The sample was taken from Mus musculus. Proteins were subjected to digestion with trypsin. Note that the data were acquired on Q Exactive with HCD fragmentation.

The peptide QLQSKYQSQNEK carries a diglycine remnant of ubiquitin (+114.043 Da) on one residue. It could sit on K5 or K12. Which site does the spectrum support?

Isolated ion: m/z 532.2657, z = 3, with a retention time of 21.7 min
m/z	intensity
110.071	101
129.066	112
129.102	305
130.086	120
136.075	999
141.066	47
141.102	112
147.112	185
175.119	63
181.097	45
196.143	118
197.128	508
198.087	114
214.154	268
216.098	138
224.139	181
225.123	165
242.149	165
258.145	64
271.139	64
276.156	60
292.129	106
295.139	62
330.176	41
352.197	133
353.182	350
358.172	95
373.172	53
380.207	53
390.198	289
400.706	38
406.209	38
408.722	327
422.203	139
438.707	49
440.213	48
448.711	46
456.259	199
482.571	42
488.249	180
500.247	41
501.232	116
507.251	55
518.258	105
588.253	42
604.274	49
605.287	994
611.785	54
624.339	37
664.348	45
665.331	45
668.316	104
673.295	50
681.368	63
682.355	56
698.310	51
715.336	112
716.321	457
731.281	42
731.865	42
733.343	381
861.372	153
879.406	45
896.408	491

ion(s): y5 at 605.287, y6 at 733.343 and y7 at 896.408 | fits: K5 | does not fit: K12. The site of modification is K5; the peptide is QLQSK(gg)YQSQNEK.

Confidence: very strong
Annotation: 147.112 [y1], 276.156 [y2], 390.198 [y3], 518.258 [y4], 605.287 [y5], 733.343 [y6], 896.408 [y7], 448.711 [y7^2], 242.149 [b2], 129.102 [y1-18], 130.086 [y1-17], 258.145 [y2-18], 373.172 [y3-17], 500.247 [y4-18], 501.232 [y4-17], 715.336 [y6-18], 716.321 [y6-17], 358.172 [y6-18^2], 668.316 [y10-18^2], 224.139 [b2-18], 225.123 [b2-17], 352.197 [b3-18], 353.182 [b3-17], 440.213 [b4-17], 681.368 [b5-18], 682.355 [b5-17], 214.154 [a2], 198.087 [internal-QS-18], 216.098 [internal-QS], 292.129 [internal-YQ], 330.176 [internal-SK(gg)], 406.209 [internal-K(gg)Y], 136.075 [immonium Y]